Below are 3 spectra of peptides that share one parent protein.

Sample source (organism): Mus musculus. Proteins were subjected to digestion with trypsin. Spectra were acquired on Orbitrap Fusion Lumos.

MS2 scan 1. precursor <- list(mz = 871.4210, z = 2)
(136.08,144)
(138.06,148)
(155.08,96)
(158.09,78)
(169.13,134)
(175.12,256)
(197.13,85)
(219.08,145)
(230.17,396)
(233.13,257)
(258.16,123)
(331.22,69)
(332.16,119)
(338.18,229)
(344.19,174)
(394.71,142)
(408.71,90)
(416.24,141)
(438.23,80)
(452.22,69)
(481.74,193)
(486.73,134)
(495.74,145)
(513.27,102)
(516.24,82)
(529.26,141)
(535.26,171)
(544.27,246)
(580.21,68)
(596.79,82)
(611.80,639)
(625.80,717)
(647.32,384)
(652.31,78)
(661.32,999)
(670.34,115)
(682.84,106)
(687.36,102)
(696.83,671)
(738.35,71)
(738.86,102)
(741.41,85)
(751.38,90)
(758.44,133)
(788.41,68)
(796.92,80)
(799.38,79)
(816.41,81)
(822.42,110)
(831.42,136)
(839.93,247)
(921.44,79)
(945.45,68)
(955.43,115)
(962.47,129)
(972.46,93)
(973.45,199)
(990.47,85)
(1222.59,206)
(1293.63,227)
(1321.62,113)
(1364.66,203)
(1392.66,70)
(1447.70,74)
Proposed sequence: [+229.1629]-ADRDESSPYAAM[+15.9949]LA, probability 99%
Ions assigned: 136.08 Imm-Y; 230.17 whole tag; 332.16 internal PYA; 416.24 b2; 486.73 b7-H2O^2; 495.74 b7^2; 535.26 b8-H2O^2; 544.27 b8^2; 625.80 b9^2; 652.31 b10-H2O^2; 661.32 b10^2; 670.34 b4-NH3; 687.36 b4; 696.83 b11^2; 788.41 a5; 799.38 b5-NH3; 816.41 b5; 962.47 a7; 972.46 b7-H2O; 973.45 b7-NH3; 990.47 b7; 1293.63 a10; 1321.62 b10; 1364.66 a11; 1392.66 b11

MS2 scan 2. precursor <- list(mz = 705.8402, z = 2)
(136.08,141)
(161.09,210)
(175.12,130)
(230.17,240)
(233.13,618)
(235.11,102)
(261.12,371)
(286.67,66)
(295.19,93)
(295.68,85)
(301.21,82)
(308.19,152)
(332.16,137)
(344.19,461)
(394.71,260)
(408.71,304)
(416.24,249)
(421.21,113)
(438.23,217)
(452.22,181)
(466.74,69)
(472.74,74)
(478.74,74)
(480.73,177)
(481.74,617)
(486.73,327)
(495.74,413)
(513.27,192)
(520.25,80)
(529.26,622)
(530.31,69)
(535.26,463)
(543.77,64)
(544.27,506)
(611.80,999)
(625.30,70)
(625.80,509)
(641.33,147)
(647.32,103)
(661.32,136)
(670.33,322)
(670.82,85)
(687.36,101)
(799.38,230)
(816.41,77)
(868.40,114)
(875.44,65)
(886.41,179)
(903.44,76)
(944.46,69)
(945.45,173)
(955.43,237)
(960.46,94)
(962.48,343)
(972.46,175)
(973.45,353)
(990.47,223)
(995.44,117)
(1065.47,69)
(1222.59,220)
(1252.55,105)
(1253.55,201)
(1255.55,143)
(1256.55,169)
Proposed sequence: [+229.1629]-ADRDESSPYAA, probability 99%
Ions assigned: 136.08 Imm-Y; 161.09 y2; 230.17 whole tag; 301.21 b1; 332.16 internal PYA; 408.71 b5^2; 416.24 b2; 421.21 y4; 452.22 b6^2; 486.73 b7-H2O^2; 495.74 b7^2; 535.26 b8-H2O^2; 544.27 b8^2; 625.80 b9^2; 661.32 b10^2; 670.33 b4-NH3; 687.36 b4; 799.38 b5-NH3; 816.41 b5; 875.44 a6; 886.41 b6-NH3; 903.44 b6; 962.48 a7; 972.46 b7-H2O; 973.45 b7-NH3; 990.47 b7; 995.44 y9

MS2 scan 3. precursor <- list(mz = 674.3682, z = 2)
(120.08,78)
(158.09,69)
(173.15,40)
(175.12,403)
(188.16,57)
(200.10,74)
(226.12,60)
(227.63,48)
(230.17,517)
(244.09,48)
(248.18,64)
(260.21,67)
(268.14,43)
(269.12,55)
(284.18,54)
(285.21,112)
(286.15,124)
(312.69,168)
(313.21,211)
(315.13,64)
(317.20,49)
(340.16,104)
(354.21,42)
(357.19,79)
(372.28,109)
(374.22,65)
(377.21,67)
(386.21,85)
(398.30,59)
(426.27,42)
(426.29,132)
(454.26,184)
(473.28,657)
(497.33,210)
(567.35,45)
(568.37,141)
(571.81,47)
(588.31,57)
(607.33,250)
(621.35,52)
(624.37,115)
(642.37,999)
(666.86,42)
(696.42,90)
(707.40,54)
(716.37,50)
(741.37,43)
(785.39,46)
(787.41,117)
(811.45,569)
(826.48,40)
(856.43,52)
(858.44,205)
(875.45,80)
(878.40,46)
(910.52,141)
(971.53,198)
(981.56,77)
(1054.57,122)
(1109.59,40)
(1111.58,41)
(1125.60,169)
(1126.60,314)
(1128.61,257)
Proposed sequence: [+229.1629]-M[+15.9949]LAAQDVAQR, probability 99%
Ions assigned: 158.09 y1-NH3; 175.12 y1; 230.17 whole tag; 286.15 y2-NH3; 315.13 internal AQD; 357.19 y3-NH3; 374.22 y3; 377.21 b1; 426.29 b2-CH4SO; 473.28 y4; 497.33 b3-CH4SO; 568.37 b4-CH4SO; 588.31 y5; 642.37 prec-CH4SO^2; 696.42 b5-CH4SO; 716.37 y6; 787.41 y7; 811.45 b6-CH4SO; 858.44 y8; 875.45 b6; 910.52 b7-CH4SO; 971.53 y9; 981.56 b8-CH4SO

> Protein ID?
Small ribosomal subunit protein uS11 (Rps14, P62264).

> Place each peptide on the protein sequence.
ADRDESSPYAA (64-74), ADRDESSPYAAMLA (64-77), MLAAQDVAQR (75-84).

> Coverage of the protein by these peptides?
21/151 residues (14%).